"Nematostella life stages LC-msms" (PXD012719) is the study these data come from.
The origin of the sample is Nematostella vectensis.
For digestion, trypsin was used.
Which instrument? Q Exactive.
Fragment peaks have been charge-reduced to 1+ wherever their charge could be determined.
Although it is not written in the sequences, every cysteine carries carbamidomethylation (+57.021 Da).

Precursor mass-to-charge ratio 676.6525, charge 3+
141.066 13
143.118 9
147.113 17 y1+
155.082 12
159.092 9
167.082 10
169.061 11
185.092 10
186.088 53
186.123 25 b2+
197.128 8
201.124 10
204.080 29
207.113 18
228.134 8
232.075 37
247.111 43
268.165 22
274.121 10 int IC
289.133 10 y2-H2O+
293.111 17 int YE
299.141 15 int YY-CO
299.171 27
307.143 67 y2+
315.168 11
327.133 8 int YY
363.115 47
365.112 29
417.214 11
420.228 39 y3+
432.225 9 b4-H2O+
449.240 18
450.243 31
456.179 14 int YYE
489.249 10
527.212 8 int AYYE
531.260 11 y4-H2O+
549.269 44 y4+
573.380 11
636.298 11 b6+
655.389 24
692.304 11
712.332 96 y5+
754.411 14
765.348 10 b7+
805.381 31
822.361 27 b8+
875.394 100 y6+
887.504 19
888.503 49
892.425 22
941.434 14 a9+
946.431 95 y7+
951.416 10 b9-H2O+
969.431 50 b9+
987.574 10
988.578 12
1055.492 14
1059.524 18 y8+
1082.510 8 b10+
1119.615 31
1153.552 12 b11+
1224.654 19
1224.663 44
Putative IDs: {"GKYTDAEGFLAYYEICK": "very strong"}
Mass error: +0.5 ppm | Explained intensity: 48% | Backbone bonds with an ion: 12 of 16 | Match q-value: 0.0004 | Precursor neutral mass: 2026.936 Da